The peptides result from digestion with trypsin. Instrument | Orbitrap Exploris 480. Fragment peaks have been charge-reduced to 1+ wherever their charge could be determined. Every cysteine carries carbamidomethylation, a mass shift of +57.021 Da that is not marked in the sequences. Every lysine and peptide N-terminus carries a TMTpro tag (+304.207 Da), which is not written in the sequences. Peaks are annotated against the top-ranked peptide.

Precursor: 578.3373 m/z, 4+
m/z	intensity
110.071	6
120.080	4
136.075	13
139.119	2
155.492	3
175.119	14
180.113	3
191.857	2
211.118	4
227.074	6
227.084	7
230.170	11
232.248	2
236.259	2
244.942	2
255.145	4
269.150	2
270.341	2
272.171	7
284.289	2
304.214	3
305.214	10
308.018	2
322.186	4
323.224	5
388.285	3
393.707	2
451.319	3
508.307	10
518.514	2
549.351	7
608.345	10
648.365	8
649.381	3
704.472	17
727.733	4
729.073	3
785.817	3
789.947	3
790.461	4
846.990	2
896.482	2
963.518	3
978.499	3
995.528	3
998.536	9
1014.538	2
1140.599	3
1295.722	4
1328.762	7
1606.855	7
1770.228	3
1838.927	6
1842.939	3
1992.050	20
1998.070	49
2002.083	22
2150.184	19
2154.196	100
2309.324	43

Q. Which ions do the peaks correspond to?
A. 175.12 = y1+, 272.17 = y2+, 704.47 = y3+, 1295.72 = y8+, 648.37 = y8++, 508.31 = b3++, 608.35 = b5++, 1328.76 = b6+, 1606.86 = b8+, 255.15 = y2-NH3+, 136.08 = Imm-Y, 305.21 = whole tag

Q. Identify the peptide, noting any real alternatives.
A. {"KYDAELYDKPR": "99%"}

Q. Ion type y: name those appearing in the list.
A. y1, y2, y3 and y8.